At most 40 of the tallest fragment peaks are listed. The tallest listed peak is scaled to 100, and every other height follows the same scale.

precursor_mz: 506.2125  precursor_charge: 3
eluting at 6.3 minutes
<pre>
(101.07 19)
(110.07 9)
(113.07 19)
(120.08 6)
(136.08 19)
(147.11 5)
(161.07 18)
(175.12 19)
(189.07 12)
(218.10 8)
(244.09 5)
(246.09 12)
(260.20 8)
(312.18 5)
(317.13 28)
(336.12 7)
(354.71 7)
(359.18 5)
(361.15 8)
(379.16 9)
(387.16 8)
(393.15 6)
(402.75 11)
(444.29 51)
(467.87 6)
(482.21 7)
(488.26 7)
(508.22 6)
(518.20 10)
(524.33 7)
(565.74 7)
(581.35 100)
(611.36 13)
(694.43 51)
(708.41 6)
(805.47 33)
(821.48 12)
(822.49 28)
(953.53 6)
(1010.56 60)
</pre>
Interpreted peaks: [(175.12, "y1+"), (482.21, "y3+"), (508.22, "y7++"), (565.74, "y8++"), (467.87, "y10+++"), (387.16, "b3+"), (518.20, "b8++"), (120.08, "imm. F")]
Sequence: DRDDRDFDFC(cam)R 90%
Molecular formula: C61H89N21O23S
Mass error: -0.3 ppm
Residues whose order the peaks leave open: R2-D3, R5-D8, F9-C10

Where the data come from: The proteins had been digested by trypsin. Instrument | Orbitrap Fusion Lumos.